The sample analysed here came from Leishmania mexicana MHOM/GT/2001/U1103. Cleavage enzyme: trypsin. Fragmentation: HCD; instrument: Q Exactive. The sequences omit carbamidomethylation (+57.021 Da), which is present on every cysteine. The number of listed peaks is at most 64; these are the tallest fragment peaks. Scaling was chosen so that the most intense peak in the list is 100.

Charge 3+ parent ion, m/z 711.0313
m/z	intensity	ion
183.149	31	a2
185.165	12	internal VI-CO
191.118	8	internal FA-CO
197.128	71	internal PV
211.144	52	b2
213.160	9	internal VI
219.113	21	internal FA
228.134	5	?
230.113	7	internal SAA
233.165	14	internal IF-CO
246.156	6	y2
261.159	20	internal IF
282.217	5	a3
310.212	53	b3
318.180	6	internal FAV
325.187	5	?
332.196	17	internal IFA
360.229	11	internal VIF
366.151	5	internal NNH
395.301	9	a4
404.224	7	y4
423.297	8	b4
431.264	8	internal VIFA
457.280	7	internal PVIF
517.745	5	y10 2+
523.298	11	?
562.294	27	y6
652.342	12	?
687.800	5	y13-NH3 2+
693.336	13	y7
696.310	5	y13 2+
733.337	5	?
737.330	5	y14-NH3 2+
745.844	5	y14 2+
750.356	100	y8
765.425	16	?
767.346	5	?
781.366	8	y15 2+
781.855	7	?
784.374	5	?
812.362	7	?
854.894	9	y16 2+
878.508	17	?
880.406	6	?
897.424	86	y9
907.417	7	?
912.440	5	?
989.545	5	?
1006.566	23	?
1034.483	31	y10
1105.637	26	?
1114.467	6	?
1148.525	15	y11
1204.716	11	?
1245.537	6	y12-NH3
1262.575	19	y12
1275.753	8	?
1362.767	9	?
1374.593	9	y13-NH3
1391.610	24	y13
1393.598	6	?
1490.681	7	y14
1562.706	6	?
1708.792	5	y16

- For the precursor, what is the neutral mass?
  Neutral mass: 2130.072 Da; formula: (m/z − 1.00728) × 3.

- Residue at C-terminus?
  R, that is, arginine.

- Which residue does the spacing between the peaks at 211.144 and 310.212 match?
  Delta = 99.068; match: valine (V) (residue mass 99.068).

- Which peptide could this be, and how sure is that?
  LPVIFAVENNHFGMGTSAAR
Est. probability: 99%

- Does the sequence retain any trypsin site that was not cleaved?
  No missed sites.

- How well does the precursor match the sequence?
  Referenced to the computed m/z of 711.0300, the error is +1.9 ppm.

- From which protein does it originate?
  pyruvate dehydrogenase (acetyl-transferring) (LMXM_18_1380, E9ARS2), residues 207 to 226.

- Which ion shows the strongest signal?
  The peak at m/z 750.356 is assigned to y8, which represents the last 8 residues (GMGTSAAR), charge 1+.